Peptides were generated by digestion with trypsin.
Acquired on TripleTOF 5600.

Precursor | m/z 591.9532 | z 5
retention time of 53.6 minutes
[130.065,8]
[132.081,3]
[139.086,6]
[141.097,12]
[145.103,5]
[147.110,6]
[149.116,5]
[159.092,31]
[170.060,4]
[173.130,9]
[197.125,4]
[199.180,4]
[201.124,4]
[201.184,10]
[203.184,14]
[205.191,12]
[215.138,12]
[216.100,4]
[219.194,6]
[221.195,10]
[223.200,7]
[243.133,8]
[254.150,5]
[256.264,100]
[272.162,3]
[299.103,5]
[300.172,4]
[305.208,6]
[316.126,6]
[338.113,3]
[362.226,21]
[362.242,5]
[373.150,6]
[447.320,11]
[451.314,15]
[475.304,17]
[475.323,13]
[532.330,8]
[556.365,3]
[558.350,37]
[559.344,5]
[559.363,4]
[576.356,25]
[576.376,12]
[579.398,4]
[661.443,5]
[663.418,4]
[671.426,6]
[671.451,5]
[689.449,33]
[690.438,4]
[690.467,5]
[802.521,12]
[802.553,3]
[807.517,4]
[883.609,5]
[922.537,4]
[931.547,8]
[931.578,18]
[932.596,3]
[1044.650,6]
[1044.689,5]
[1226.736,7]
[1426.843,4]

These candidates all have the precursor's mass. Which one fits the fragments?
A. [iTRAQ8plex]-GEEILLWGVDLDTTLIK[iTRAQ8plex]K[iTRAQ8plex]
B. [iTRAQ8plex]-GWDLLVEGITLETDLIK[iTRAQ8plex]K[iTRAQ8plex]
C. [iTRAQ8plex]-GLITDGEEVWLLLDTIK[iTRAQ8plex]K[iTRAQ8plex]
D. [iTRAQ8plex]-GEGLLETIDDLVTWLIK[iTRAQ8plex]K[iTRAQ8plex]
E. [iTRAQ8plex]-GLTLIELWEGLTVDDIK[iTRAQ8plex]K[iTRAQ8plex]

Answer: E
Ion matches (b and y): 2 for A, 2 for B, 4 for C, 2 for D and 11 for E.

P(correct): 0.99
What each peak is: imm. W 159.092, tag ion 305.208, b1 362.226, a2 447.320, y1 451.314, b2 475.323, y4++ 556.365, b3-H2O 558.350, b3 576.356, y6++ 663.418, b4-H2O 671.451, b4 689.449, b5 802.521, y2 883.609, b6 931.578, b7 1044.650, y5 1226.736, y7 1426.843